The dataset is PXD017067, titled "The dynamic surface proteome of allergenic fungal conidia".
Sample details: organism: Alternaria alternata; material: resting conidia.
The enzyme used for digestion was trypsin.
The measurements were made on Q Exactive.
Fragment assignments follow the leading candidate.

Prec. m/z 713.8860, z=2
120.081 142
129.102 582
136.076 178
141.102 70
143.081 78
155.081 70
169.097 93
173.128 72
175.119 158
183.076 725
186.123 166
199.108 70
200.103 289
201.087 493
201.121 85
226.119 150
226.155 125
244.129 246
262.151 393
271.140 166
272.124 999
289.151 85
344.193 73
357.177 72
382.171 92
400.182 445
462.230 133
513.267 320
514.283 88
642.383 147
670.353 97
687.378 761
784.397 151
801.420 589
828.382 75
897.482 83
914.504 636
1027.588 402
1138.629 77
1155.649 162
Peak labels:
- 175.12: y1 +R
- 262.15: y2 +S
- 462.23: y4 +AE
- 687.38: y6 +PK
- 344.19: y6++
- 801.42: y7 +N
- 914.50: y8 +L
- 1027.59: y9 +L
- 1155.65: y10 +Q
- 201.09: b2 +[+42.0106]-SA
- 272.12: b3 +A
- 400.18: b4 +Q
- 513.27: b5 +L
- 670.35: y6-NH3
- 784.40: y7-NH3
- 897.48: y8-NH3
- 1138.63: y10-NH3
- 183.08: b2-H2O
- 382.17: b4-H2O
- 244.13: a3
- 143.08: int AA
- 200.10: int AQ
- 226.16: int PK
- 271.14: int AAQ
Peptide matches:
1) [+42.0106]-SAAQLLNPKAESR (99%)
Modifications: acetylation on the N-terminus
Calculated monoisotopic mass: 1425.7576 Da
Precursor error: -0.1 ppm
Bonds covered: 9 of 12
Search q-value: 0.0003
Precursor neutral mass: 1425.757 Da
Residues whose order the peaks leave open: S1-A2, P8-K9, A10-E11